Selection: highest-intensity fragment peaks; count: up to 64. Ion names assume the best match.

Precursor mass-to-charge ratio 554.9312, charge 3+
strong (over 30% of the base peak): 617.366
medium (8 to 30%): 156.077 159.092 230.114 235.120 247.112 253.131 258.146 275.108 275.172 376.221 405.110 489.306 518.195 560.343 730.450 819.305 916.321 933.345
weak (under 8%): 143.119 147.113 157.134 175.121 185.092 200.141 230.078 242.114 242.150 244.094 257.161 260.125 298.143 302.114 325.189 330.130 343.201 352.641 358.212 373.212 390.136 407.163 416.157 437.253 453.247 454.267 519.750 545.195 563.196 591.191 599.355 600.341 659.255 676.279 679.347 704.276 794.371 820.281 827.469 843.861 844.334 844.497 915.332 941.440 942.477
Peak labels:
147.11  y1 +K
275.17  y2 +Q
376.22  y3 +T
489.31  y4 +L
560.34  y5 +A
617.37  y6 +G
730.45  y7 +L
844.50  y8 +N
275.11  b2 +IC[+58.0055]
390.14  b3 +D
518.20  b4 +Q
704.28  b5 +W
819.31  b6 +D
933.35  b7 +N
257.16  y2-H2O
258.15  y2-NH3
358.21  y3-H2O
599.36  y6-H2O
600.34  y6-NH3
827.47  y8-NH3
915.33  b7-H2O
916.32  b7-NH3
247.11  a2
676.28  a5
230.08  internal-DN
230.11  internal-TQ
242.15  internal-LGA
244.09  internal-DQ
302.11  internal-WD
325.19  internal-LTQ-H2O
343.20  internal-LTQ
405.11  internal-C[+58.0055]DQ
416.16  internal-WDN
591.19  internal-C[+58.0055]DQW
159.09  W immonium
What it could be:
1. IC[+58.0055]DQWDNLGALTQK 99%
Modified residues: carboxymethylation on C2 | Formula: C71H111N19O25S | Monoisotopic mass: 1661.7719 Da | Cleavages seen: 12 of 13 | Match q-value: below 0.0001 | Source protein: Alpha-actinin-1 (Actn1, Q7TPR4) | Residues: 479-492 | Taxon: Mus musculus | Observed mass: 1661.772 Da

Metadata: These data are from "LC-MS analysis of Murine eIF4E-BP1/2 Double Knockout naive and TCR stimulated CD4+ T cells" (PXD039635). The biological material was derived from Mus musculus. Conditions of this sample: material: CD4+ T cells. The proteins underwent trypsin digestion. Spectra from Orbitrap Fusion.